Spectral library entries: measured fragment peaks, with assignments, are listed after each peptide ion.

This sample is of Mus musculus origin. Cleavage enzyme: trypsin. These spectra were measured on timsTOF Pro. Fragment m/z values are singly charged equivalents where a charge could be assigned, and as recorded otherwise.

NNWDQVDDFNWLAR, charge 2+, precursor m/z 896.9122
  m/z 195.039 intensiteit 4
  m/z 267.147 intensiteit 4
  m/z 272.169 intensiteit 6
  m/z 359.239 intensiteit 11 "y3"
  m/z 387.171 intensiteit 6 "a3"
  m/z 398.142 intensiteit 9 "b3-17"
  m/z 413.200 intensiteit 4
  m/z 415.168 intensiteit 13 "b3"
  m/z 418.207 intensiteit 4
  m/z 431.179 intensiteit 5
  m/z 435.230 intensiteit 20
  m/z 445.245 intensiteit 5
  m/z 456.173 intensiteit 4
  m/z 474.228 intensiteit 4
  m/z 484.206 intensiteit 5
  m/z 523.255 intensiteit 10
  m/z 530.190 intensiteit 4 "b4"
  m/z 531.204 intensiteit 13
  m/z 537.173 intensiteit 7
  m/z 549.320 intensiteit 5
  m/z 623.318 intensiteit 5
  m/z 623.762 intensiteit 5
  m/z 641.232 intensiteit 6 "b5-17"
  m/z 658.262 intensiteit 18 "b5"
  m/z 659.288 intensiteit 7
  m/z 659.358 intensiteit 15 "y5"
  m/z 662.362 intensiteit 37
  m/z 673.321 intensiteit 9
  m/z 676.323 intensiteit 5
  m/z 681.903 intensiteit 6
  m/z 717.672 intensiteit 7
  m/z 740.296 intensiteit 6 "b6-17"
  m/z 742.359 intensiteit 6
  m/z 754.017 intensiteit 7
  m/z 757.316 intensiteit 7 "b6"
  m/z 758.317 intensiteit 8
  m/z 765.114 intensiteit 5
  m/z 774.343 intensiteit 12 "y12-17(2+)"
  m/z 774.388 intensiteit 6
  m/z 806.428 intensiteit 13 "y6"
  m/z 822.354 intensiteit 16
  m/z 826.430 intensiteit 32
  m/z 840.415 intensiteit 12
  m/z 872.403 intensiteit 8
  m/z 875.431 intensiteit 7
  m/z 879.873 intensiteit 9
  m/z 884.726 intensiteit 6
  m/z 885.072 intensiteit 8
  m/z 891.365 intensiteit 7
  m/z 921.456 intensiteit 10 "y7"
  m/z 922.467 intensiteit 11 "y7 13C"
  m/z 940.521 intensiteit 5
  m/z 943.581 intensiteit 5
  m/z 954.472 intensiteit 5
  m/z 973.453 intensiteit 11
  m/z 974.463 intensiteit 20
  m/z 974.943 intensiteit 4
  m/z 1022.478 intensiteit 6
  m/z 1025.490 intensiteit 4
  m/z 1036.479 intensiteit 39 "y8"
  m/z 1038.565 intensiteit 18
  m/z 1048.470 intensiteit 6
  m/z 1073.968 intensiteit 6
  m/z 1086.545 intensiteit 7
  m/z 1110.533 intensiteit 5
  m/z 1116.506 intensiteit 6
  m/z 1135.557 intensiteit 47 "y9"
  m/z 1139.511 intensiteit 19
  m/z 1152.634 intensiteit 6
  m/z 1174.021 intensiteit 7
  m/z 1175.527 intensiteit 12
  m/z 1219.529 intensiteit 7
  m/z 1233.573 intensiteit 6
  m/z 1250.615 intensiteit 10
  m/z 1262.087 intensiteit 4
  m/z 1263.625 intensiteit 8 "y10"
  m/z 1264.607 intensiteit 8
  m/z 1276.071 intensiteit 9
  m/z 1277.585 intensiteit 9
  m/z 1317.614 intensiteit 10
  m/z 1318.097 intensiteit 13
  m/z 1348.653 intensiteit 6
  m/z 1378.644 intensiteit 32 "y11"
  m/z 1380.609 intensiteit 8
  m/z 1561.780 intensiteit 32
  m/z 1564.719 intensiteit 19 "y12"
  m/z 1574.706 intensiteit 4
  m/z 1579.696 intensiteit 4
  m/z 1649.839 intensiteit 74
  m/z 1763.812 intensiteit 7
  m/z 1775.787 intensiteit 26
  m/z 1791.871 intensiteit 100
  m/z 1794.846 intensiteit 27
  m/z 2046.012 intensiteit 5
  m/z 2064.996 intensiteit 5
  m/z 2103.993 intensiteit 7
  m/z 2149.008 intensiteit 15
  m/z 2234.005 intensiteit 4
  m/z 2254.270 intensiteit 5
  m/z 2439.095 intensiteit 16
Chance of being right: 99%

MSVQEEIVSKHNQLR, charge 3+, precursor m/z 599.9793
  m/z 201.065 intensiteit 2 "b2-18"
  m/z 216.130 intensiteit 1
  m/z 219.075 intensiteit 2
  m/z 228.133 intensiteit 2 "internal VQ"
  m/z 241.074 intensiteit 1
  m/z 254.113 intensiteit 2
  m/z 258.106 intensiteit 2 "internal QE"
  m/z 259.090 intensiteit 2 "internal EE"
  m/z 287.082 intensiteit 1
  m/z 300.135 intensiteit 9 "b3-18"
  m/z 315.163 intensiteit 4
  m/z 318.146 intensiteit 3 "b3"
  m/z 325.144 intensiteit 2
  m/z 335.172 intensiteit 1
  m/z 357.176 intensiteit 3 "internal VQE"
  m/z 370.121 intensiteit 2
  m/z 371.128 intensiteit 3
  m/z 372.173 intensiteit 5 "internal EEI"
  m/z 387.148 intensiteit 8 "internal QEE"
  m/z 416.259 intensiteit 4 "y3"
  m/z 444.207 intensiteit 4 "internal SVQE"
  m/z 446.204 intensiteit 3 "b4"
  m/z 455.213 intensiteit 3
  m/z 458.223 intensiteit 1
  m/z 467.233 intensiteit 2 "internal SKHN"
  m/z 482.219 intensiteit 2
  m/z 483.205 intensiteit 5
  m/z 486.219 intensiteit 7 "internal VQEE"
  m/z 500.231 intensiteit 5 "internal QEEI"
  m/z 530.304 intensiteit 21 "y4"
  m/z 538.213 intensiteit 2
  m/z 539.323 intensiteit 2
  m/z 548.740 intensiteit 1
  m/z 555.241 intensiteit 1
  m/z 557.236 intensiteit 1 "b5-18"
  m/z 571.310 intensiteit 2
  m/z 573.254 intensiteit 8
  m/z 575.247 intensiteit 2 "b5"
  m/z 584.303 intensiteit 3
  m/z 588.975 intensiteit 1
  m/z 649.344 intensiteit 1
  m/z 650.334 intensiteit 4 "y5-17"
  m/z 660.266 intensiteit 1
  m/z 667.360 intensiteit 45 "y5"
  m/z 668.475 intensiteit 1
  m/z 669.320 intensiteit 2
  m/z 686.331 intensiteit 6
  m/z 698.367 intensiteit 2
  m/z 704.292 intensiteit 2 "b6"
  m/z 708.379 intensiteit 2
  m/z 738.380 intensiteit 2
  m/z 745.893 intensiteit 1
  m/z 768.385 intensiteit 2
  m/z 781.906 intensiteit 3 "y13-17(2+)"
  m/z 785.406 intensiteit 2
  m/z 795.453 intensiteit 18 "y6"
  m/z 823.429 intensiteit 2
  m/z 839.449 intensiteit 3
  m/z 839.932 intensiteit 2
  m/z 864.475 intensiteit 2 "y7-18"
  m/z 865.471 intensiteit 5 "y7-17"
  m/z 882.490 intensiteit 65 "y7"
  m/z 885.489 intensiteit 1
  m/z 916.452 intensiteit 1 "b8"
  m/z 933.474 intensiteit 1
  m/z 934.466 intensiteit 1
  m/z 965.536 intensiteit 1
  m/z 981.557 intensiteit 54 "y8"
  m/z 1050.572 intensiteit 1
  m/z 1094.639 intensiteit 27 "y9"
  m/z 1111.596 intensiteit 2
  m/z 1199.515 intensiteit 3
  m/z 1205.670 intensiteit 4 "y10-18"
  m/z 1223.684 intensiteit 29 "y10"
  m/z 1225.703 intensiteit 1
  m/z 1335.720 intensiteit 31
  m/z 1352.727 intensiteit 86 "y11"
  m/z 1352.743 intensiteit 4
  m/z 1444.750 intensiteit 3
  m/z 1445.751 intensiteit 13
  m/z 1447.729 intensiteit 1
  m/z 1462.764 intensiteit 16 "y12-18"
  m/z 1463.758 intensiteit 64 "y12-17"
  m/z 1480.770 intensiteit 4
  m/z 1480.787 intensiteit 96 "y12"
  m/z 1543.803 intensiteit 2
  m/z 1544.817 intensiteit 5
  m/z 1563.844 intensiteit 2
  m/z 1579.853 intensiteit 72 "y13"
  m/z 1597.725 intensiteit 1
  m/z 1631.856 intensiteit 2
  m/z 1648.861 intensiteit 5 "y14-18"
  m/z 1649.864 intensiteit 20 "y14-17"
  m/z 1664.828 intensiteit 1
  m/z 1666.889 intensiteit 100 "y14"
  m/z 1747.805 intensiteit 1
  m/z 1779.893 intensiteit 8
  m/z 1782.917 intensiteit 2
  m/z 1797.916 intensiteit 14 "p"
  m/z 3667.025 intensiteit 3
Chance of being right: 99%

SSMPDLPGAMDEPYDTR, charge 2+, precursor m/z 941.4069
  m/z 213.076 intensiteit 1
  m/z 276.168 intensiteit 7 "y2"
  m/z 288.101 intensiteit 2 "b3-18"
  m/z 298.172 intensiteit 3
  m/z 306.108 intensiteit 2 "b3"
  m/z 326.167 intensiteit 12
  m/z 344.126 intensiteit 3 "internal MPD"
  m/z 357.164 intensiteit 1
  m/z 374.109 intensiteit 1
  m/z 374.173 intensiteit 1 "y3-17"
  m/z 375.186 intensiteit 1
  m/z 376.128 intensiteit 1
  m/z 385.203 intensiteit 2
  m/z 413.201 intensiteit 4
  m/z 429.217 intensiteit 1
  m/z 430.224 intensiteit 2
  m/z 472.186 intensiteit 4 "internal PGAMD"
  m/z 480.245 intensiteit 1 "internal PDLPG"
  m/z 482.171 intensiteit 2
  m/z 482.224 intensiteit 5
  m/z 500.181 intensiteit 3 "b5-18"
  m/z 500.236 intensiteit 2
  m/z 518.187 intensiteit 6 "b5"
  m/z 537.265 intensiteit 5
  m/z 541.289 intensiteit 1
  m/z 551.278 intensiteit 3
  m/z 555.275 intensiteit 5
  m/z 576.198 intensiteit 1
  m/z 585.270 intensiteit 3
  m/z 595.254 intensiteit 6
  m/z 603.279 intensiteit 8 "a6"
  m/z 613.263 intensiteit 20 "b6-18"
  m/z 631.275 intensiteit 12 "b6"
  m/z 635.279 intensiteit 1
  m/z 637.335 intensiteit 2
  m/z 651.311 intensiteit 16 "y5"
  m/z 653.336 intensiteit 1
  m/z 682.325 intensiteit 3
  m/z 698.288 intensiteit 1
  m/z 703.325 intensiteit 1
  m/z 757.368 intensiteit 1
  m/z 763.322 intensiteit 1 "y6-17"
  m/z 780.350 intensiteit 14 "y6"
  m/z 786.286 intensiteit 1
  m/z 797.356 intensiteit 1
  m/z 838.385 intensiteit 3 "b9-18"
  m/z 857.400 intensiteit 1
  m/z 864.343 intensiteit 1
  m/z 888.343 intensiteit 2
  m/z 895.379 intensiteit 8 "y7"
  m/z 897.891 intensiteit 1 "y16(2+)"
  m/z 901.403 intensiteit 2
  m/z 908.896 intensiteit 2
  m/z 927.406 intensiteit 1
  m/z 933.900 intensiteit 1
  m/z 947.392 intensiteit 1
  m/z 976.362 intensiteit 1
  m/z 1026.420 intensiteit 10 "y8"
  m/z 1153.538 intensiteit 1
  m/z 1154.474 intensiteit 6 "y10"
  m/z 1172.605 intensiteit 1
  m/z 1231.512 intensiteit 1 "b12"
  m/z 1233.521 intensiteit 2 "y11-18"
  m/z 1251.534 intensiteit 100 "y11"
  m/z 1282.588 intensiteit 1
  m/z 1364.603 intensiteit 2
  m/z 1364.615 intensiteit 4 "y12"
  m/z 1479.657 intensiteit 3 "y13"
  m/z 1576.698 intensiteit 48 "y14"
  m/z 1707.736 intensiteit 10 "y15"
  m/z 1786.796 intensiteit 2
  m/z 1808.819 intensiteit 2
  m/z 1863.813 intensiteit 4
  m/z 1884.864 intensiteit 3
Chance of being right: 99%

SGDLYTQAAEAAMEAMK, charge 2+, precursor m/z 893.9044
  m/z 251.101 intensiteit 18
  m/z 260.094 intensiteit 8
  m/z 352.155 intensiteit 12
  m/z 360.169 intensiteit 13
  m/z 361.134 intensiteit 9
  m/z 364.182 intensiteit 10
  m/z 373.168 intensiteit 61 "b4"
  m/z 383.143 intensiteit 9
  m/z 410.200 intensiteit 9
  m/z 423.152 intensiteit 38
  m/z 426.197 intensiteit 10
  m/z 450.193 intensiteit 25
  m/z 456.202 intensiteit 16
  m/z 474.228 intensiteit 12
  m/z 479.225 intensiteit 23
  m/z 482.675 intensiteit 13
  m/z 508.244 intensiteit 27
  m/z 512.170 intensiteit 16
  m/z 518.221 intensiteit 25 "b5-18"
  m/z 532.300 intensiteit 16
  m/z 536.234 intensiteit 25 "b5"
  m/z 542.330 intensiteit 14
  m/z 551.728 intensiteit 12
  m/z 580.296 intensiteit 15
  m/z 591.359 intensiteit 13
  m/z 592.276 intensiteit 29
  m/z 602.237 intensiteit 21
  m/z 608.331 intensiteit 15
  m/z 609.273 intensiteit 20 "y5"
  m/z 617.778 intensiteit 18 "y12-17(2+)"
  m/z 637.283 intensiteit 36 "b6"
  m/z 641.294 intensiteit 14
  m/z 651.344 intensiteit 16
  m/z 656.271 intensiteit 12
  m/z 656.790 intensiteit 16
  m/z 659.304 intensiteit 10
  m/z 674.287 intensiteit 22
  m/z 729.318 intensiteit 14
  m/z 730.304 intensiteit 16
  m/z 748.326 intensiteit 13 "b7-17"
  m/z 749.366 intensiteit 11
  m/z 751.312 intensiteit 11
  m/z 751.346 intensiteit 42 "y7"
  m/z 755.293 intensiteit 17
  m/z 755.857 intensiteit 34 "y14-17(2+)"
  m/z 758.408 intensiteit 12
  m/z 804.911 intensiteit 16
  m/z 815.054 intensiteit 15
  m/z 816.921 intensiteit 17
  m/z 818.379 intensiteit 13 "b8-18"
  m/z 826.857 intensiteit 17
  m/z 837.377 intensiteit 20
  m/z 863.837 intensiteit 16
  m/z 872.734 intensiteit 19
  m/z 876.884 intensiteit 28
  m/z 880.383 intensiteit 34 "y8"
  m/z 884.339 intensiteit 15
  m/z 895.727 intensiteit 20
  m/z 895.945 intensiteit 18
  m/z 907.414 intensiteit 34 "b9"
  m/z 920.444 intensiteit 20
  m/z 932.898 intensiteit 14
  m/z 940.049 intensiteit 18
  m/z 951.433 intensiteit 100 "y9"
  m/z 976.495 intensiteit 29
  m/z 977.150 intensiteit 16
  m/z 978.467 intensiteit 12
  m/z 1014.535 intensiteit 12
  m/z 1015.173 intensiteit 38
  m/z 1022.473 intensiteit 95 "y10"
  m/z 1024.483 intensiteit 27
  m/z 1036.452 intensiteit 11 "b10"
  m/z 1045.959 intensiteit 11
  m/z 1051.594 intensiteit 12
  m/z 1061.537 intensiteit 17
  m/z 1083.536 intensiteit 11
  m/z 1084.553 intensiteit 16
  m/z 1109.497 intensiteit 21
  m/z 1150.511 intensiteit 22 "y11"
  m/z 1151.530 intensiteit 23
  m/z 1166.150 intensiteit 11
  m/z 1177.564 intensiteit 9
  m/z 1181.533 intensiteit 33
  m/z 1191.672 intensiteit 9
  m/z 1202.485 intensiteit 8
  m/z 1223.595 intensiteit 24
  m/z 1226.120 intensiteit 12
  m/z 1248.944 intensiteit 10
  m/z 1251.429 intensiteit 11
  m/z 1251.569 intensiteit 94 "y12"
  m/z 1261.649 intensiteit 9
  m/z 1311.662 intensiteit 11
  m/z 1342.349 intensiteit 10
  m/z 1357.264 intensiteit 9
  m/z 1385.735 intensiteit 13
  m/z 1396.630 intensiteit 8 "y13-18"
  m/z 1414.655 intensiteit 17 "y13"
  m/z 1505.657 intensiteit 19
  m/z 1592.749 intensiteit 13
  m/z 1606.635 intensiteit 10
Chance of being right: 99%